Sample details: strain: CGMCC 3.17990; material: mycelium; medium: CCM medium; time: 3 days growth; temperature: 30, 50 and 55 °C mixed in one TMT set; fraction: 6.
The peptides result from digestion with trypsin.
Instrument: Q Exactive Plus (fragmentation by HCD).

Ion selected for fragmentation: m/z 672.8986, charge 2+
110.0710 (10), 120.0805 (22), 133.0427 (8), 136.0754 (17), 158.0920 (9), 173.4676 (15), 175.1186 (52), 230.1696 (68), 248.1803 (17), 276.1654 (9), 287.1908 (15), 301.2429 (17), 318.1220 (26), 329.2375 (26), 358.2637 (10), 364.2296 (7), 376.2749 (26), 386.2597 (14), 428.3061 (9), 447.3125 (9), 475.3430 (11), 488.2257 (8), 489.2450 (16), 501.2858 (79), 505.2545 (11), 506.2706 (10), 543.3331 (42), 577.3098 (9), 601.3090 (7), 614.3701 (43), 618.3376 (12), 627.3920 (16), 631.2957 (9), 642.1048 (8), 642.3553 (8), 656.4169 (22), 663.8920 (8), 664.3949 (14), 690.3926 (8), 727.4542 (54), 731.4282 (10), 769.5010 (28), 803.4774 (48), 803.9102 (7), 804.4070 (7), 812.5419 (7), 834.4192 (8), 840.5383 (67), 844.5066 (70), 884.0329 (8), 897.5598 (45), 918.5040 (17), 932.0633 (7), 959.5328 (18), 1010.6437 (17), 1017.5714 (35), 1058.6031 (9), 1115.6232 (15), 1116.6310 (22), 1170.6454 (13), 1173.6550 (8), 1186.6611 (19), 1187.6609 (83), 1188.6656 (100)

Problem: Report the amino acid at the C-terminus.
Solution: Arginine (R).

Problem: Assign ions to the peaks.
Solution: y1+ +R = 175.1186, y4+ +GLC(+57.02) = 505.2545, y5+ +L = 618.3376, y6+ +I = 731.4282, y7+ +I = 844.5066, y8+ +D = 959.5328, y9+ +V = 1058.6031, b1+ +(+229.16)-G = 287.1908, b2+ +V = 386.2597, b3+ +D = 501.2858, b4+ +I = 614.3701, b5+ +I = 727.4542, b6+ +L = 840.5383, b7+ +G = 897.5598, b8+ +L = 1010.6437, y1-NH3+ = 158.0920, y2-NH3+ = 318.1220, y4-NH3+ = 488.2257, y5-NH3+ = 601.3090, a2+ = 358.2637, a6+ = 812.5419, parent-H2O++ = 663.8920, immonium C(cam) = 133.0427, cleaved tag = 230.1696

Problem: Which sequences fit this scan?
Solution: (+229.16)-GVDIILGLC(+57.02)R, probability 99%

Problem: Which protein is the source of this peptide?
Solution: UNC-45/Cro1/She4 central domain-containing protein (CTHT_0004450, G0RXV7, Chaetomium thermophilum), residues 630 to 639.

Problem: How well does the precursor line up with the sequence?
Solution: m/z calculated: 672.8972. Resulting error: +2.1 ppm.